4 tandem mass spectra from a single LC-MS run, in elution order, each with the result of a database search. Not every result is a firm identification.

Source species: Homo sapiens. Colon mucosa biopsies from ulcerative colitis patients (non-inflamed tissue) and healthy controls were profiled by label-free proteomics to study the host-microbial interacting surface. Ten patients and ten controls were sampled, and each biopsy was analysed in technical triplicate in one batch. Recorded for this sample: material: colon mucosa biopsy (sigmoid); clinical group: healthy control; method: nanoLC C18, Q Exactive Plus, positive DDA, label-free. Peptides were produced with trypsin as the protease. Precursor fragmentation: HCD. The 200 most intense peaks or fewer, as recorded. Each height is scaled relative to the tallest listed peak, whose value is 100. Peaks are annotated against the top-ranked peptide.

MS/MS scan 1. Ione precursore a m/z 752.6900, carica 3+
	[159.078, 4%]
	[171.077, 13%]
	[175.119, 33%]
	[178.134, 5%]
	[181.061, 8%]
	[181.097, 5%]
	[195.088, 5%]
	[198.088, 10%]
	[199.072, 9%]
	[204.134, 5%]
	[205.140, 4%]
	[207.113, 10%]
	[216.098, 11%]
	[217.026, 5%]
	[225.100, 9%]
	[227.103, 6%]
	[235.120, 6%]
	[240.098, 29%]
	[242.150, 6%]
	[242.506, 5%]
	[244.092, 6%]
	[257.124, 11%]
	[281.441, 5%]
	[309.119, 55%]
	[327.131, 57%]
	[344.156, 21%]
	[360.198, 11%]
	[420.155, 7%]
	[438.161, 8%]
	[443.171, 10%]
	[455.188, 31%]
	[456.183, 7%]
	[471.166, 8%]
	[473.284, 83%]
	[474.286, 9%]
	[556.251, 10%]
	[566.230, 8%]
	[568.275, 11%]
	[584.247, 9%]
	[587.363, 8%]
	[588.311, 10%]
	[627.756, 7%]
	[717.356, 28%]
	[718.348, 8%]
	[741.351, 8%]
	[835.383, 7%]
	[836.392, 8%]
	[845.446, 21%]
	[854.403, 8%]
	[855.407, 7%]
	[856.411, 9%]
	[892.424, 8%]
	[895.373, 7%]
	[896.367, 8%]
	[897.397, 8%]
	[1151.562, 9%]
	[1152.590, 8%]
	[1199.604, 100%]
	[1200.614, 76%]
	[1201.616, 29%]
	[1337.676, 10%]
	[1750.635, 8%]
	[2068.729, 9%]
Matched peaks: 175.12 y1, 360.20 y3, 473.28 y4, 588.31 y5, 717.36 y6, 845.45 y7, 1199.60 y10, 835.38 y14++, 199.07 b2-H2O, 327.13 b3-H2O, 455.19 b4-H2O, 568.28 b5-H2O, 198.09 int(SQ-H2O), 216.10 int(SQ), 225.10 int(SH), 227.10 int(PE), 235.12 int(HP), 242.15 int(QL), 257.12 int(QQ), 344.16 int(SQQ), 471.17 int(MDSH), 474.29 y4 isotope, 1200.61 y10 isotope, 1201.62 y10 2nd isotope
Interpretation: ESQQLMDSHPEQKEDIGQR at M+1
Estimated confidence: fairly high, 90%
Not ruled out: none found
Calculated monoisotopic mass: 2254.0284 Da
Matched intensity: 63%

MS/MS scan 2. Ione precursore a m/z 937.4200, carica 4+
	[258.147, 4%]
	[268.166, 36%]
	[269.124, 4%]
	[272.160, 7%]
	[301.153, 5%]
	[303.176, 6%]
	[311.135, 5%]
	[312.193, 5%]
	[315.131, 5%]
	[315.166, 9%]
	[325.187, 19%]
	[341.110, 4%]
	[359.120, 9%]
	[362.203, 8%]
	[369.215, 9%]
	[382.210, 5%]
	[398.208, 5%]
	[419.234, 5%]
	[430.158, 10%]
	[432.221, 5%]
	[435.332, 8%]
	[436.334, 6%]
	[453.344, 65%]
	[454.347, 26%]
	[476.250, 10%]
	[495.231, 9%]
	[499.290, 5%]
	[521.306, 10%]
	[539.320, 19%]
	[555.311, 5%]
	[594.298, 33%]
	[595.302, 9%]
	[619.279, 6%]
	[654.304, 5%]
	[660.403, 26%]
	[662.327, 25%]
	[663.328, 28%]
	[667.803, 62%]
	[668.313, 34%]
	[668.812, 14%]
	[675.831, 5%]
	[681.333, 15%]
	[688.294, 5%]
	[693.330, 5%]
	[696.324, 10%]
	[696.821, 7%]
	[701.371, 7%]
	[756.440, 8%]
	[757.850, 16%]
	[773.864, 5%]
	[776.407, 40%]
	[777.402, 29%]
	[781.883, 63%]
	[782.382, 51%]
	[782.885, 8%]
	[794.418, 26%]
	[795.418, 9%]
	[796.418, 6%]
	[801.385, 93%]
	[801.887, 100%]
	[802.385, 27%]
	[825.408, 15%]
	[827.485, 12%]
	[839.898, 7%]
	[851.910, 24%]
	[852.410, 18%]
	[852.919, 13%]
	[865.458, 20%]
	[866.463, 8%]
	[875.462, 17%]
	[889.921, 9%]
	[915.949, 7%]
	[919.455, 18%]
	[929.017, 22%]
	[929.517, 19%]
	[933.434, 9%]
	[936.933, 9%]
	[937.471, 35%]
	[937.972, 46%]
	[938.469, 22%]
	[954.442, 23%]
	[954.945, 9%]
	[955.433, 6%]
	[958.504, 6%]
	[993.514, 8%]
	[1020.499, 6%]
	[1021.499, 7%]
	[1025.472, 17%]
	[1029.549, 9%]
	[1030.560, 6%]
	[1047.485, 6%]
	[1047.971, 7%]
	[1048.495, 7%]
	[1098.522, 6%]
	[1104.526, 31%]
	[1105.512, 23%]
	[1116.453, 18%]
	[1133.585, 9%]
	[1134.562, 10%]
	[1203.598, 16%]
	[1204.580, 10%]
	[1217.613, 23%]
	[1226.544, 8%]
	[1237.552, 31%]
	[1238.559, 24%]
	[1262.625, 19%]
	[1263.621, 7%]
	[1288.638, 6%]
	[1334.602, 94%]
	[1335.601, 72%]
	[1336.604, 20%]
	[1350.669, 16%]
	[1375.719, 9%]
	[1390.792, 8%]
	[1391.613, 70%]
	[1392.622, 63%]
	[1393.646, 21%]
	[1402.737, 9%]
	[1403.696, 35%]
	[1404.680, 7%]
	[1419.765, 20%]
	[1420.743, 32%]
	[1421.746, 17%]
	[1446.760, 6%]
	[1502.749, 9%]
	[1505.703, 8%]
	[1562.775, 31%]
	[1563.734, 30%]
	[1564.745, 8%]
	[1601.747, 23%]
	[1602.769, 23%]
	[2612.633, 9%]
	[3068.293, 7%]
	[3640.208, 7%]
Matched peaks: 303.18 y2, 432.22 y3, 875.46 y7, 1104.53 y9, 1203.60 y10, 1350.67 y11, 675.83 y11++, 1562.78 y13, 781.88 y13++, 889.92 y15++, 954.44 y16++, 1047.49 y17++, 1226.54 y21++, 495.23 b6, 594.30 b7, 681.33 b8, 794.42 b9, 865.46 b10, 993.51 b11, 269.12 b4-H2O, 663.33 b8-H2O, 776.41 b9-H2O, 1334.60 b15-NH3, 667.80 b15-NH3++, 1404.68 b16-H2O, 258.15 int(AVS), 272.16 int(SIA), 315.13 int(AQD), 359.12 int(QDD), 430.16 int(AQDD), 688.29 int(PDFVND), 595.30 b7 isotope, 782.38 y13++ isotope, 782.89 y13++ 2nd isotope, 795.42 b9 isotope, 796.42 b9 2nd isotope, 866.46 b10 isotope, 954.95 y16++ isotope, 1335.60 b15-NH3 isotope, 1336.60 b15-NH3 2nd isotope
Interpretation: ASAGHAVSIAQDDAGADDWETDPDFVNDVSEKEQR at M+1
Estimated confidence: fairly high, 90%
Not ruled out: none found
Calculated monoisotopic mass: 3744.6412 Da
Matched intensity: 33%

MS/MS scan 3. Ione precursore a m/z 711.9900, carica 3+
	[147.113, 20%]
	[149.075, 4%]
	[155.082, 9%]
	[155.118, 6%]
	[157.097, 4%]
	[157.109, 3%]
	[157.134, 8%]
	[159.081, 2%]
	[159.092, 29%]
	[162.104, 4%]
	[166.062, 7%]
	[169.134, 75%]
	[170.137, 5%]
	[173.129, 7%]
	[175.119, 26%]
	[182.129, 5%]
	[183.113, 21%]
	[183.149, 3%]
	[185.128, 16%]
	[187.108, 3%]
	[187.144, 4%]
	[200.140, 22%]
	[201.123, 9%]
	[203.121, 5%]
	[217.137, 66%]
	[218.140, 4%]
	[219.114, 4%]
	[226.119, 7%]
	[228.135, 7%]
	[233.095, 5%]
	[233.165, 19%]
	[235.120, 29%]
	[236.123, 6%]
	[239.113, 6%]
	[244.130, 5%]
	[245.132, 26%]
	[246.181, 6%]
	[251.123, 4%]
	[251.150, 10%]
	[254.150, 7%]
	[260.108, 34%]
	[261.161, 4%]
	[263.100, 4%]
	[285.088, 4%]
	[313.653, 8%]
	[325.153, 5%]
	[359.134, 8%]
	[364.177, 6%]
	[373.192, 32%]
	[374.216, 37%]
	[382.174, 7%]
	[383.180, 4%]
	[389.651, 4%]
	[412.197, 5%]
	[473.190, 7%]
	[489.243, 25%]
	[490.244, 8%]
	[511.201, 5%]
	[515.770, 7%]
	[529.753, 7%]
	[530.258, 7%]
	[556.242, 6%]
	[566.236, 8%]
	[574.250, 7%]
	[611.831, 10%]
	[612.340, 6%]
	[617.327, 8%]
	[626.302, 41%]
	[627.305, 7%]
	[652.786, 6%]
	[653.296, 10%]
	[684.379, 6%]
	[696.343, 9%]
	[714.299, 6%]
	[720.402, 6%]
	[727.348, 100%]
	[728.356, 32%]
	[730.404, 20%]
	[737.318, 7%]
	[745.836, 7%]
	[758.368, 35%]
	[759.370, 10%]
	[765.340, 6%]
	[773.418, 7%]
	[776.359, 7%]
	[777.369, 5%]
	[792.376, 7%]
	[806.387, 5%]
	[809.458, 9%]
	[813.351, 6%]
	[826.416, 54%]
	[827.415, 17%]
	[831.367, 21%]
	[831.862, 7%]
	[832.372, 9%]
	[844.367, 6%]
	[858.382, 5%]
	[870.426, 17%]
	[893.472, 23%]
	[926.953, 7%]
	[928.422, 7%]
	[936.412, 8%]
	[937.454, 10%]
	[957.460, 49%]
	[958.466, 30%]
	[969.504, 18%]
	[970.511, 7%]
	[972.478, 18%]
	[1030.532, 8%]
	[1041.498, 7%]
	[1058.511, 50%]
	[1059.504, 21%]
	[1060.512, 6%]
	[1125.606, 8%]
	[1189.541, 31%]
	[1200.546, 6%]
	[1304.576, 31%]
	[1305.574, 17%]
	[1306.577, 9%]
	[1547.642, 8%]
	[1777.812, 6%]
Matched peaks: 175.12 y1, 374.22 y3, 489.24 y4, 626.30 y5, 313.65 y5++, 727.35 y6, 364.18 y6++, 826.42 y7, 957.46 y8, 1058.51 y9, 529.75 y9++, 1189.54 y10, 1304.58 y11, 652.79 y11++, 745.84 y12++, 245.13 b2, 373.19 b3, 157.11 y1-H2O, 1041.50 y9-NH3, 737.32 y12-NH3++, 765.34 y13-H2O++, 936.41 y16-H2O++, 813.35 b7-NH3, 217.14 a2, 173.13 int(VT-CO), 183.11 int(VT-H2O), 200.14 int(QV-CO), 201.12 int(VT), 228.14 int(QV), 233.10 int(MT), 239.11 int(TH), 260.11 int(MQ), 359.13 int(N[+0.9840]GW), 159.09 imm(W), 218.14 a2 isotope, 490.24 y4 isotope, 530.26 y9++ isotope, 627.31 y5 isotope, 728.36 y6 isotope, 827.42 y7 isotope, 958.47 y8 isotope, 1305.57 y11 isotope, 1306.58 y11 2nd isotope
Interpretation: IMQVN[+0.9840]GWDMTMVTHDQAR
Estimated confidence: medium, 70%
Not ruled out: IMQVNGWDMTMVTHDQAR at M+1 (very low, 20%); IMQ[+0.9840]VNGWDMTMVTHDQAR (very low, 5%)

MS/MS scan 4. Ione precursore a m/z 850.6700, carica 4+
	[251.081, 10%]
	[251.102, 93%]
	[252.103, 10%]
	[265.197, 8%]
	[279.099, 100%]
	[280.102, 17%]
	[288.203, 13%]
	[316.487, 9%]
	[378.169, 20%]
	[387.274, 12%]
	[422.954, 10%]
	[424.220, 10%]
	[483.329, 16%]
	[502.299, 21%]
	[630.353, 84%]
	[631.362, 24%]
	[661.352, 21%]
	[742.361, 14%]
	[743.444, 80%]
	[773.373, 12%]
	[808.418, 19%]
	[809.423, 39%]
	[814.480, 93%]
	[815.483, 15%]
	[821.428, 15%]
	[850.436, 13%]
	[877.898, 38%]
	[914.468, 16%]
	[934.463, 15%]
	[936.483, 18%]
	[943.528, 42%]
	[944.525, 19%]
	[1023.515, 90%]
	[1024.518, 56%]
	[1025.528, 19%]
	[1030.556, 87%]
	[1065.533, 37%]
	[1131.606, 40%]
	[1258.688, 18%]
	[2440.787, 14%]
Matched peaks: 288.20 y2, 387.27 y3, 502.30 y4, 630.35 y5, 743.44 y6, 814.48 y7, 943.53 y8, 1030.56 y9, 1131.61 y10, 483.33 b5, 877.90 b16++, 631.36 y5 isotope, 815.48 y7 isotope, 944.53 y8 isotope
Interpretation: KAVLASMDNENMHTPDIGGQGTTSEAIQDVIR at M+1
Estimated confidence: fairly high, 90%
Not ruled out: none found
Calculated monoisotopic mass: 3397.6242 Da
Matched intensity: 45%